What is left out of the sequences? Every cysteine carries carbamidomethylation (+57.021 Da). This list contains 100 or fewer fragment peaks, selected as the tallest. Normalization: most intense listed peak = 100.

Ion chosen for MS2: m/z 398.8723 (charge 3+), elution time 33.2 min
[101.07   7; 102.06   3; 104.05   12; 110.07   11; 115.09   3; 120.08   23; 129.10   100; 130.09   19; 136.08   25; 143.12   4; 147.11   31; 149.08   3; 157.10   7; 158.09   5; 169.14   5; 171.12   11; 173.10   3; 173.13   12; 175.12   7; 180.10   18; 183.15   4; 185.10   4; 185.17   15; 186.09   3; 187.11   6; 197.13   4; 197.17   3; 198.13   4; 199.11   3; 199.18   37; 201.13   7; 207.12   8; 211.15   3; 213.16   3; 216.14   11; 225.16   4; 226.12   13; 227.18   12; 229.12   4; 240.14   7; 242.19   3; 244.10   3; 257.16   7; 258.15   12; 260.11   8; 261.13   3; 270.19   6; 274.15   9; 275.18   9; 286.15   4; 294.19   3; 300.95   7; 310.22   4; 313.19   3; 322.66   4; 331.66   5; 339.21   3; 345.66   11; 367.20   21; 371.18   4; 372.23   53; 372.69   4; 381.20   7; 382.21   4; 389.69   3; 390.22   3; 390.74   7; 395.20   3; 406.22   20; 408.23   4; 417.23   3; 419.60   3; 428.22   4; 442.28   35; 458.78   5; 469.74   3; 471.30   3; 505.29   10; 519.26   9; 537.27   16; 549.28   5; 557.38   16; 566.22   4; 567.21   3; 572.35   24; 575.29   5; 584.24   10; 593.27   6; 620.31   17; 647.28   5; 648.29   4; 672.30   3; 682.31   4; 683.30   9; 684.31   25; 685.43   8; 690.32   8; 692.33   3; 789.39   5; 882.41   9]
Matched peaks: [(147.11, "y1+ +K"), (275.18, "y2+ +Q"), (158.09, "b2++ +KW"), (690.32, "b5+ +IM[Oxidation]D"), (345.66, "b5++"), (130.09, "y1-NH3+"), (258.15, "y2-NH3+"), (672.30, "b5-H2O+"), (101.07, "imm Q"), (102.06, "imm E"), (104.05, "imm M")]
Putative peptide: KWIM[Oxidation]DETQK, more likely than not, 80%
Precursor neutral mass: 1193.595 Da

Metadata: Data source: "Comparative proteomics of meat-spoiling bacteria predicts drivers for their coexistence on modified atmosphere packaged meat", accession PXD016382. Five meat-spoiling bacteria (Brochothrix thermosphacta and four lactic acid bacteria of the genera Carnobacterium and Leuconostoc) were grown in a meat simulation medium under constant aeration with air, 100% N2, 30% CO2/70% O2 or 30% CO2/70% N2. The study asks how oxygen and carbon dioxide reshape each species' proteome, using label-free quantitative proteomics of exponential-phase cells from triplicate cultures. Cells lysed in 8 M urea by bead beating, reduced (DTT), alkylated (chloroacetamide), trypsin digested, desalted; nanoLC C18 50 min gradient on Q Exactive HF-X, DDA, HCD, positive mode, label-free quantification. Recorded for this sample: material: bacterial cells; medium: meat simulation medium; time: exponential growth phase. The protease here was trypsin. Fragment spectra were generated by HCD and measured on Q Exactive HF-X.